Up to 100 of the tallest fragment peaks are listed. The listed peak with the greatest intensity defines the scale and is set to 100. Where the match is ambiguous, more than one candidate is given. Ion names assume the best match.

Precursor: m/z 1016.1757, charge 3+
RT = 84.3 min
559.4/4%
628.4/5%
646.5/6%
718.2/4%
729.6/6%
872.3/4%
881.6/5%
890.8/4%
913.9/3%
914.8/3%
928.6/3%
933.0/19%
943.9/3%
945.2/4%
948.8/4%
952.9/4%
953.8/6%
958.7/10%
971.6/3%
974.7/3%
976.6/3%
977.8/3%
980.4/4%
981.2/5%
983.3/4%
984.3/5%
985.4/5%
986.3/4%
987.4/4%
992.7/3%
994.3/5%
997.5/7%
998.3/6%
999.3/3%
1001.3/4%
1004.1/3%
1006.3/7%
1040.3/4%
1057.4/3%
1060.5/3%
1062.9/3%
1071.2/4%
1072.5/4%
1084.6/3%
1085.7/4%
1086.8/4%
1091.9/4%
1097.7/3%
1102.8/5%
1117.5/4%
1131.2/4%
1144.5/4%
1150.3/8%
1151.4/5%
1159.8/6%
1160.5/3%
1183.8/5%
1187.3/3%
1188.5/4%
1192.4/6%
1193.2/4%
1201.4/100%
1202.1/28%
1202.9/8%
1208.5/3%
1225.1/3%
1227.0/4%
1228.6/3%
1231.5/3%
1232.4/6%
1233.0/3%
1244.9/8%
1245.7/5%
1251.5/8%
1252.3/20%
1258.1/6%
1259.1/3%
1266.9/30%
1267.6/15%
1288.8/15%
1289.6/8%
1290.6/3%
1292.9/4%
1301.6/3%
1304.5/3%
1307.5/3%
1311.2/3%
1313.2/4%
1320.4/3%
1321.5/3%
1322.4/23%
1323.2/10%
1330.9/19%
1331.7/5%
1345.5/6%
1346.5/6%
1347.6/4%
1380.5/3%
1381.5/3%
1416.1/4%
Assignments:
1201.4 y22(2+)
1266.9 y23(2+) +M
1330.9 y24(2+) +Q
Plausible peptides:
#1 TDGIQMPYGDILLHTGDFTELGLPSEVK - 99%
Modified residues: none | Elemental formula: C136H212N32O45S | Share of listed intensity explained: 22% | Backbone bonds with an ion: 3 of 27 | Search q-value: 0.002 | Measured neutral mass: 3045.505 Da

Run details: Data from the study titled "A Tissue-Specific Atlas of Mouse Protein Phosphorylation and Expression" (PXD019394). Derived from Mus musculus. Recorded for this sample: run type: fraction series; material: brain; extract: whole proteome, in-gel tryptic digest; fraction: 10. The digesting enzyme was trypsin. Tandem mass spectra were obtained on LTQ Orbitrap by means of CID fragmentation. MS2 resolution: low (0.5 m/z tolerance).